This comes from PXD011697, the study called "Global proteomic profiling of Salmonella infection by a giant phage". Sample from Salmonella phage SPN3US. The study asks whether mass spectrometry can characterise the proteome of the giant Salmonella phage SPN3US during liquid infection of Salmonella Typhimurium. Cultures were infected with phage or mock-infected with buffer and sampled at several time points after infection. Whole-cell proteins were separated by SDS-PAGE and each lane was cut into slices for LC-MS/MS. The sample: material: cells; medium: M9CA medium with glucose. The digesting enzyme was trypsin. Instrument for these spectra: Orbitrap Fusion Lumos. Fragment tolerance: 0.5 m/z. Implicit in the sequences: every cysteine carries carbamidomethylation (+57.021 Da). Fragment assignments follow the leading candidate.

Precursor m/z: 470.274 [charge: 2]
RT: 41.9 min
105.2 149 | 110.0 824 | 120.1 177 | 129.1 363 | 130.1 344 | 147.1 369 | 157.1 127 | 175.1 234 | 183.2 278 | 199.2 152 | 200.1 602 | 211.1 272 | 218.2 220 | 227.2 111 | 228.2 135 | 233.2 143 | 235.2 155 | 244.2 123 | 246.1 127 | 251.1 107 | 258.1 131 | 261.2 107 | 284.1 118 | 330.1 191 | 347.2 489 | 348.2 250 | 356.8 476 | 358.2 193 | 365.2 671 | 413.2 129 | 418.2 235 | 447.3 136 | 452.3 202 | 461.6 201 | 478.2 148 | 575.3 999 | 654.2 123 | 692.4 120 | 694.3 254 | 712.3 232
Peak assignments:
147.1 y1 +K
218.2 y2 +A
478.2 y4 +IF
575.3 y5 +P
712.3 y6 +H
356.8 y6++
413.2 y7++ +L
228.2 b2 +NL
129.1 y1-H2O
211.1 b2-NH3
200.1 a2
347.2 y3-H2O or b3-H2O
365.2 y3 or b3
110.0 imm(H)
120.1 imm(F)
Ranked matches:
* NLHPIFAK (99%)
Modified residues: none | Observed mass: 938.533 Da | Order taken from the database: I5-F6